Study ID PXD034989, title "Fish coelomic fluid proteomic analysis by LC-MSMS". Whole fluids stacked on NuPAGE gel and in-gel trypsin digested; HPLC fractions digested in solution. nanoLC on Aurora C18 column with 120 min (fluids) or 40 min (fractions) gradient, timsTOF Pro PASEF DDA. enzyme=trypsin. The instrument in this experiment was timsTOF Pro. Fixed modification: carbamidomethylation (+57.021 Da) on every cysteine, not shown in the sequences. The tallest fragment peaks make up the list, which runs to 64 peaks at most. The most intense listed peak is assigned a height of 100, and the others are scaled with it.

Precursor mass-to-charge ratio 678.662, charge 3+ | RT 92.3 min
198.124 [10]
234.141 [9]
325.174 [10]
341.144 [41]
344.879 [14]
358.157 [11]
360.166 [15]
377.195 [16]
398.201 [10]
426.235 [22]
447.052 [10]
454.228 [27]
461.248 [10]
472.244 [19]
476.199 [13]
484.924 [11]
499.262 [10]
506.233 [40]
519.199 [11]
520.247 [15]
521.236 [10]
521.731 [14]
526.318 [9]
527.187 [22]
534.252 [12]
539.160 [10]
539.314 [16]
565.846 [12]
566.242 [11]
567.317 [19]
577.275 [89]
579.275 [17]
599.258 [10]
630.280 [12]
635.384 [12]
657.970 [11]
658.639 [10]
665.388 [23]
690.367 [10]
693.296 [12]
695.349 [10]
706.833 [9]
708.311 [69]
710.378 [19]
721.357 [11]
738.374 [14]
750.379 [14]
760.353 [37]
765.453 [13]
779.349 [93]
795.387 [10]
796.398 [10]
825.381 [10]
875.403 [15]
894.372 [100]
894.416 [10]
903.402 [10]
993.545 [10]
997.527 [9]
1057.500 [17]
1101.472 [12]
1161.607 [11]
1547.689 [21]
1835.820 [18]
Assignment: VVPGADLIGNGFDAMAEAMR - very likely, 90%
PTMs: none
Monoisotopic mass: 2032.9710 Da
Backbone bonds with an ion: 9 of 19
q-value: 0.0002
Neutral mass: 2032.964 Da
Ions assigned: 341.144 is internal-PGAD | 360.166 is y3-NH3 | 377.195 is y3 | 454.228 is internal-PGADL | 506.233 is y4 | 521.236 is y9(2+) | 577.275 is y5 | 708.311 is y6 | 765.453 is b8 | 779.349 is y7 | 894.372 is y8 | 993.545 is b11 | 1835.820 is y18